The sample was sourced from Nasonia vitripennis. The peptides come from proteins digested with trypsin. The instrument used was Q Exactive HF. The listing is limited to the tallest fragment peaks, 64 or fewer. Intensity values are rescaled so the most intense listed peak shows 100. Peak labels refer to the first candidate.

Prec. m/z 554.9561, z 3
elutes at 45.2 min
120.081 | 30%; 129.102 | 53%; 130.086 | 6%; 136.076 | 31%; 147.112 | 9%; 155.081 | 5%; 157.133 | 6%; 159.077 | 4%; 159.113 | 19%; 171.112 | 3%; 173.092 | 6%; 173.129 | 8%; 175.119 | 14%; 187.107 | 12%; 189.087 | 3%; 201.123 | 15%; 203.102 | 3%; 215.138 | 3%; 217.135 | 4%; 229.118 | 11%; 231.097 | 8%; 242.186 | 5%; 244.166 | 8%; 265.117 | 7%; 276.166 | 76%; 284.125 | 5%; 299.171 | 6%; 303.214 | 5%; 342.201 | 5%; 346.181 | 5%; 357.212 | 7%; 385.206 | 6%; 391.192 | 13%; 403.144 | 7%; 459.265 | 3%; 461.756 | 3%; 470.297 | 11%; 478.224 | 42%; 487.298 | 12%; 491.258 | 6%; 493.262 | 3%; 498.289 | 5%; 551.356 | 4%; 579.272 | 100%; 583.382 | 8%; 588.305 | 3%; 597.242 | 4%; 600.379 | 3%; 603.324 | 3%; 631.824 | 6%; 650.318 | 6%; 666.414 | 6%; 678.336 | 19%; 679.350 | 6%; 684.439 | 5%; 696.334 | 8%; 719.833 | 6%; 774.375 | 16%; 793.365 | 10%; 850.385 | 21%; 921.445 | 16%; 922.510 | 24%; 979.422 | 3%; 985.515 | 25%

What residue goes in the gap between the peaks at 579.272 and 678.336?
Taking the difference yields 99.064, in agreement with valine (V), residue mass 99.068.

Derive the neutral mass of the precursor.
1661.846 Da [(m/z − 1.00728) × 3].

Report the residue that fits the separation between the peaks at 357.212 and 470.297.
Difference 113.085, in line with leucine or isoleucine (L/I) (residue mass 113.084).

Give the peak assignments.
173.129 int. VT-CO | 175.119 y1 | 189.087 int. TS | 201.123 int. VT | 203.102 int. TE-CO | 215.138 int. LT | 229.118 int. DL | 231.097 int. TE | 242.186 b2 | 276.166 y2 | 342.201 int. DLL | 357.212 b3 | 391.192 y3 | 403.144 int. TEGD | 470.297 b4 | 478.224 y4 | 493.262 b9^2 | 579.272 y5 | 583.382 b5 | 666.414 b6-H2O | 678.336 y6 | 793.365 y7 | 850.385 y8 | 979.422 y9 | 985.515 b9

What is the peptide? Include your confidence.
IKDLLTEGDVTSDTR (99%)

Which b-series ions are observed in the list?
b2, b3, b4, b5 and b9.

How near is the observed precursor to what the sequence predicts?
The mass error is -0.4 ppm, as the calculated m/z is 554.9563.

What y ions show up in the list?
y1, y2, y3, y4, y5, y6, y7, y8 and y9.